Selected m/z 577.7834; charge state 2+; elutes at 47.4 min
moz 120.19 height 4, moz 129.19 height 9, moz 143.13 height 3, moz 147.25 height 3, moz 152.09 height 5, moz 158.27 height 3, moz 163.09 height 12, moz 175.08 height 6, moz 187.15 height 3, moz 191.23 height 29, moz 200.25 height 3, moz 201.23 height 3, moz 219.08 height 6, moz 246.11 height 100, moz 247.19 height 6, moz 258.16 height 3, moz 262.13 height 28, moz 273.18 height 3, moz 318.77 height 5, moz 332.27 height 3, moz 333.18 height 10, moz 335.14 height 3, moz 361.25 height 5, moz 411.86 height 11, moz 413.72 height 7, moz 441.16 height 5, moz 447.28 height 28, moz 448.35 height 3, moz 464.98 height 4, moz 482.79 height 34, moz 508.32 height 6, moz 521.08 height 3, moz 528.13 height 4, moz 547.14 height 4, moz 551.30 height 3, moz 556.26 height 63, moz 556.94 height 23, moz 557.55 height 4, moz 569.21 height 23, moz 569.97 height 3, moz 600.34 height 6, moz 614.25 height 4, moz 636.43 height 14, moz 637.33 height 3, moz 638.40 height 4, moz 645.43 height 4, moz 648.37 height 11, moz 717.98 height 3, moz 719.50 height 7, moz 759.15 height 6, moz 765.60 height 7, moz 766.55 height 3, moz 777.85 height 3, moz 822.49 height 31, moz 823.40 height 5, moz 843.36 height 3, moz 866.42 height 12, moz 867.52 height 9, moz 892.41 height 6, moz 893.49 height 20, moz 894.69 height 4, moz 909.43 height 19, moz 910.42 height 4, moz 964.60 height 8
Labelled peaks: 175.08 (y1 +R), 246.11 (y2 +A), 361.25 (y3 +D), 508.32 (y4 +F), 636.43 (y5 +K), 318.77 (y5++), 822.49 (y7 +GE), 411.86 (y7++), 893.49 (y8 +A), 447.28 (y8++), 964.60 (y9 +A), 482.79 (y9++), 191.23 (b1 +(carb)-F), 262.13 (b2 +A), 333.18 (b3 +A), 909.43 (b8), 892.41 (b8-NH3), 163.09 (a1), 120.19 (imm F), 637.33 (y5 iso1), 823.40 (y7 iso1), 894.69 (y8 iso1), 910.42 (b8 iso1)
Top hit: (carb)-FAAGEKFDAR - 85%
Mods: carbamylation on the N-terminus
Chemical formula: C51H75N15O16
Error: +0.5 ppm
Explained intensity: 58%
Cleavages seen: 8 of 9
Source protein: 30S ribosomal protein S1 (rpsA, A0A1S1P200)
Position in protein: 505-514
Stretches of unproven order: G4-E5

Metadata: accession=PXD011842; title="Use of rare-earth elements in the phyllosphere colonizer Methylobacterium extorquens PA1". Sample organism: Methylorubrum extorquens PA1. The protease here was trypsin. The spectra come from Orbitrap Fusion, and fragmentation was by HCD. Fragments were measured at unit resolution, so match them within 0.5 m/z.